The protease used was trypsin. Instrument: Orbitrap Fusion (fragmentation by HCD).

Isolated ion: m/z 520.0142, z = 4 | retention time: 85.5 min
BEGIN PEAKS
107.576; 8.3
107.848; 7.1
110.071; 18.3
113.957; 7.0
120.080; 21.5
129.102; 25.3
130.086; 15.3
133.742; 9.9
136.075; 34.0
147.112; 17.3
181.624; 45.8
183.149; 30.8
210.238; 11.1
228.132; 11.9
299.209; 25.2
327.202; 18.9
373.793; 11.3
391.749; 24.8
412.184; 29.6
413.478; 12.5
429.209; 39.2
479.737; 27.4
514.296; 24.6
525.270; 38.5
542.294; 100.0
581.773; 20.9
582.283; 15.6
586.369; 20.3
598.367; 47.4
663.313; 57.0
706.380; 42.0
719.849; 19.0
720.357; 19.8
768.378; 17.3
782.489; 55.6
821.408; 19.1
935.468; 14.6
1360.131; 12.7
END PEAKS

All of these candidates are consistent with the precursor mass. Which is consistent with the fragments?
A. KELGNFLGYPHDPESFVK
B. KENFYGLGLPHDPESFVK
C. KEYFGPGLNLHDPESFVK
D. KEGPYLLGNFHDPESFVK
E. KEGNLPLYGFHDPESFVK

E. Counting the matched b and y ions gives 6 for A, 4 for B, 4 for C, 4 for D and 10 for E.

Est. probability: 0.99
Peak annotations:
110.07  imm. H
120.08  imm. F
129.10  y1-H2O+
130.09  y1-NH3+
136.08  imm. Y
147.11  y1+
412.18  b4-NH3+
429.21  b4+
479.74  y8++
514.30  a5+
525.27  b5-NH3+
542.29  b5+
581.77  y10++
663.31  y11++
706.38  y6+
719.85  y12++
720.36  y12++ isotope
768.38  y13++
821.41  y7+